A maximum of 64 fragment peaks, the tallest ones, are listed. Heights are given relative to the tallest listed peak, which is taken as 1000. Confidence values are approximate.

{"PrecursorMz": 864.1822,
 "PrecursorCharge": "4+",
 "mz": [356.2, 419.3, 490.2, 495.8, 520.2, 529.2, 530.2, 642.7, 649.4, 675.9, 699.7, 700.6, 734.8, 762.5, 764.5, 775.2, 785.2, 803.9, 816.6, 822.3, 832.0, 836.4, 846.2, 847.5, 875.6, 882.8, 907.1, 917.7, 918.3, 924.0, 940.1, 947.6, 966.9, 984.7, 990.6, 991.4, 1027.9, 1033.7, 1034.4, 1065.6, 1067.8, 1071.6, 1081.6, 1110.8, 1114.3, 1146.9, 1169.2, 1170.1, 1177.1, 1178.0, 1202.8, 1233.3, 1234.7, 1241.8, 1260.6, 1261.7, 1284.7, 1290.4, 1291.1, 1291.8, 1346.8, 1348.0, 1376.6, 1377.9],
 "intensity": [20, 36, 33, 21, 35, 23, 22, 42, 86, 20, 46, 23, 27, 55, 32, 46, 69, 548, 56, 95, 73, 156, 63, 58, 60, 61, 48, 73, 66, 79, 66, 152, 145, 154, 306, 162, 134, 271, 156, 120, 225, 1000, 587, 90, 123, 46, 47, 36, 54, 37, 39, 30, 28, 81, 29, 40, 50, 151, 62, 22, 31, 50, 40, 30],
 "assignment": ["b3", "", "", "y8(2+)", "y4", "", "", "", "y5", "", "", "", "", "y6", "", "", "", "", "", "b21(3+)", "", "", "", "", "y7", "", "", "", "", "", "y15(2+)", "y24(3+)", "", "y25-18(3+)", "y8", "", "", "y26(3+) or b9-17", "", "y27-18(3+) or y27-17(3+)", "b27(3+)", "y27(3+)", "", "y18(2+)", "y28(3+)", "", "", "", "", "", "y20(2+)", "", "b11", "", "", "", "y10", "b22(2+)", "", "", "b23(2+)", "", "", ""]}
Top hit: LELEEANDK[+8.0142]LANINDK[+8.0142]LDDMYDLIEHEVK[+8.0142] 99%
Modifications: a heavy SILAC label on K9, a heavy SILAC label on K16 and a heavy SILAC label on K29
Formula: C130[13C]18H237N31[15N]6O54S
Calculated monoisotopic mass: 3452.7083 Da
Precursor error: -2.5 ppm
Share of listed intensity explained: 48%
Backbone bonds with an ion: 14 of 28
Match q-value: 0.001
From protein: Septation ring formation regulator EzrA (ezrA, A6QHQ1)
Position in protein: 275-303
Taxon: Staphylococcus aureus
Observed mass: 3452.700 Da

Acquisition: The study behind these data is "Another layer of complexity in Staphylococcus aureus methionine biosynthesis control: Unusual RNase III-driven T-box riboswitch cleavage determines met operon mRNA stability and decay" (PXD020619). Material from Staphylococcus aureus subsp. aureus str. Newman was analysed. The protease here was trypsin. Low-resolution MS/MS; allow 0.5 m/z on fragment masses.